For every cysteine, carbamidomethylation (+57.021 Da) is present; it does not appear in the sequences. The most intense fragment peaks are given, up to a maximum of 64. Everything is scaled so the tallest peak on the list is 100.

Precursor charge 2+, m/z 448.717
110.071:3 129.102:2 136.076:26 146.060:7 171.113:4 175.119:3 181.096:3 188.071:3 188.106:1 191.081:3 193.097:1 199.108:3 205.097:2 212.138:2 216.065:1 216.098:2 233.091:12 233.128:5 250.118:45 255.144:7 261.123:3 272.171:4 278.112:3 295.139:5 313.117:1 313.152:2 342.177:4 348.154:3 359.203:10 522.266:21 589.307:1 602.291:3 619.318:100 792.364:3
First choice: NYPYSPR
Match confidence: very strong, 99%
Formula: C41H57N11O12
Explained intensity: 80%
Cleavages seen: 5 of 6
Measured neutral mass: 895.419 Da
Order not shown by the fragments: N1-Y2
Assignments: imm(Y) 136.076, y1 175.119, YP-CO internal 233.128, a2 250.118, y2-NH3 255.144, YP internal 261.123, y2 272.171, b2 278.112, y3-NH3 342.177, PYS internal 348.154, y3 359.203, y4 522.266, y5-NH3 602.291, y5 619.318

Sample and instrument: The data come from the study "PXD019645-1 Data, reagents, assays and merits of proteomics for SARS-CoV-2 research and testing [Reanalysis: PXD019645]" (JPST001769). Proteins were subjected to digestion with trypsin. The mass spectrometer was Orbitrap Fusion Lumos.